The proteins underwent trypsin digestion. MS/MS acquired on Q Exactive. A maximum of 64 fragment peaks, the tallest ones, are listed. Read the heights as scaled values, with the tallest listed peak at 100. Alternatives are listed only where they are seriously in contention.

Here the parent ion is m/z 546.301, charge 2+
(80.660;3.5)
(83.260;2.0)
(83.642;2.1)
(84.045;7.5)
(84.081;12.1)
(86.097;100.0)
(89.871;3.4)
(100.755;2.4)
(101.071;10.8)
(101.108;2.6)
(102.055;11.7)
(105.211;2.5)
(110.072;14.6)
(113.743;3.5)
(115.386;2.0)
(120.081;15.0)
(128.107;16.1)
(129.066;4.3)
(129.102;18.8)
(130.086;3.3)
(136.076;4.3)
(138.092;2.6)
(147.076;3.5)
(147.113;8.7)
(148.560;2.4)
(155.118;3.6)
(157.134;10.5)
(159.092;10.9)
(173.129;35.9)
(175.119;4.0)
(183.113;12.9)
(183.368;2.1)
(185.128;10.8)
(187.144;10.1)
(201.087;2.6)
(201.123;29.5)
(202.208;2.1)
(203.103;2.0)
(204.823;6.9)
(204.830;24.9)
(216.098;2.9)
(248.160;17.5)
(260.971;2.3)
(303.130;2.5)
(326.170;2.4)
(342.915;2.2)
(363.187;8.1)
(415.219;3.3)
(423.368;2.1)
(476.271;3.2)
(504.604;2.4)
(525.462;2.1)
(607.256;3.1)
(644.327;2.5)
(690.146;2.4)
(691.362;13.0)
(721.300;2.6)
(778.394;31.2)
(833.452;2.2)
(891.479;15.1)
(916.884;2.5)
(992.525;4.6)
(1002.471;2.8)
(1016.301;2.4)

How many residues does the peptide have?
Length: 10 residues.

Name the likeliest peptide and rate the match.
1. VTLSSQIDTK (prob. 99%)

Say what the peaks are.
ion	m/z
imm. Q-NH3	84.045
imm. K-NH3	84.081
imm. L/I	86.097
imm. Q	101.071
imm. K	101.108
y1-H2O+	129.102
y1-NH3+	130.086
y1+	147.113
a2+	173.129
b2-H2O+	183.113
b2+	201.123
int(SQ)	216.098
y2+	248.160
int(SSQ)	303.130
y3+	363.187
y4+	476.271
y6+	691.362
y7+	778.394
y8+	891.479
y9+	992.525